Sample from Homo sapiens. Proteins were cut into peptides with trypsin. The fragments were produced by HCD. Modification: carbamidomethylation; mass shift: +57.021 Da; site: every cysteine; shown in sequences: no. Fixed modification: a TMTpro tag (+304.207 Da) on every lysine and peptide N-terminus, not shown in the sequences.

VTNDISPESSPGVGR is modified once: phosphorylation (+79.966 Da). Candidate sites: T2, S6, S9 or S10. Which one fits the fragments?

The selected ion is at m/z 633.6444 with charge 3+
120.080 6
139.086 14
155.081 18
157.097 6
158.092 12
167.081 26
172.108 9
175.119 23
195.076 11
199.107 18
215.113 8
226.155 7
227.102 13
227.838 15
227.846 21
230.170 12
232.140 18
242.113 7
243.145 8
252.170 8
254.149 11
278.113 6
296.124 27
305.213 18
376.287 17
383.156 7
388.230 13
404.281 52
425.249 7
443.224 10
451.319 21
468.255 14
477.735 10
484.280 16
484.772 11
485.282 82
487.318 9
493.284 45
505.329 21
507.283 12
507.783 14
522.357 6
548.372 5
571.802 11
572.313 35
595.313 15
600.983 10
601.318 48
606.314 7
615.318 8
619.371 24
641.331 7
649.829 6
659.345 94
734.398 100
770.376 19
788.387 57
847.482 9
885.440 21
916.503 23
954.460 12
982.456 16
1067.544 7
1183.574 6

Agreement with y7+ at 659.345, y8+ at 788.387 and y9+ at 885.440 is found for S6 but not for S9. What is seen for b2+ at 505.329, b3+ at 619.371 and b4+ at 734.398 fits S6 and does not fit T2. Checked against y6+ at 572.313, y7+ at 659.345 and y8+ at 788.387: S6 fits, no fit for S10. The position is S6, as in VTNDIS[+79.9663]PESSPGVGR.

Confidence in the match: firm
Explained peaks: 175.119 y1+, 232.140 y2+, 388.230 y4+, 485.282 y5+, 243.145 y5++, 572.313 y6+, 659.345 y7+, 788.387 y8+, 885.440 y9+, 443.224 y9++, 404.281 b1+, 505.329 b2+, 619.371 b3+, 734.398 b4+, 847.482 b5+, 158.092 y1-NH3+, 215.113 y2-NH3+, 468.255 y5-NH3+, 641.331 y7-H2O+, 770.376 y8-H2O+, 954.460 y10-H3PO4+, 477.735 y10-H3PO4++, 1067.544 y11-H3PO4+, 487.318 b2-H2O+, 916.503 b6-H3PO4+, 376.287 a1+, 600.983 p-H3PO4+++, 155.081 PG internal, 157.097 GV internal, 199.107 PE-CO internal, 227.102 PE internal, 242.113 SPG internal, 254.149 PGV internal, 305.213 cleaved tag